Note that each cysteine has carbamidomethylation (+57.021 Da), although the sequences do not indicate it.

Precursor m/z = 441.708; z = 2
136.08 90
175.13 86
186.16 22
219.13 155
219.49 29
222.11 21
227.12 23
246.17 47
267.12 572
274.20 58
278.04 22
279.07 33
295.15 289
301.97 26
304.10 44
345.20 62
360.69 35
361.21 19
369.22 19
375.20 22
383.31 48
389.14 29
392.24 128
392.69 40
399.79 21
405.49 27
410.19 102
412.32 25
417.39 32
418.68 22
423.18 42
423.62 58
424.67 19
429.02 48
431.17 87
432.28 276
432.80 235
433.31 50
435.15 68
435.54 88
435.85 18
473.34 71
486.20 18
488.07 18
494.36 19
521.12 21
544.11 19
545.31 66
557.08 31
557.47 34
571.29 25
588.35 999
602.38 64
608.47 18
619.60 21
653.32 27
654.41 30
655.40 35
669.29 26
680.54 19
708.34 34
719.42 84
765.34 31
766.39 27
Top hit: YMDQAVR [firm, 99%]
Chemical formula: C37H59N11O12S
Monoisotopic mass: 881.4065 Da
Matched intensity: 57%
Species: Prymnesium parvum
Precursor neutral mass: 881.401 Da
Peak identities: y5 = 588.35, a2 = 267.12, b2 = 295.15, precursor-18^2 = 432.80, b3-18 = 392.24, b3 = 410.19, y1 = 175.13, y6 = 719.42, y4 = 473.34, y3 = 345.20, y2 = 274.20, b6 = 708.34, y5-17 = 571.29, b4-17 = 521.12

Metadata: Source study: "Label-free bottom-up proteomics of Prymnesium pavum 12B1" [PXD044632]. The sample material stems from Prymnesium parvum. Sample conditions: strain: 12B1; material: lyophilized cell pellet; extract: tryptic peptides (urea/SDS lysate). Protease for the digest: trypsin. MS2 spectra: CID, acquired on Orbitrap Fusion. MS2 resolution: low (0.5 m/z tolerance).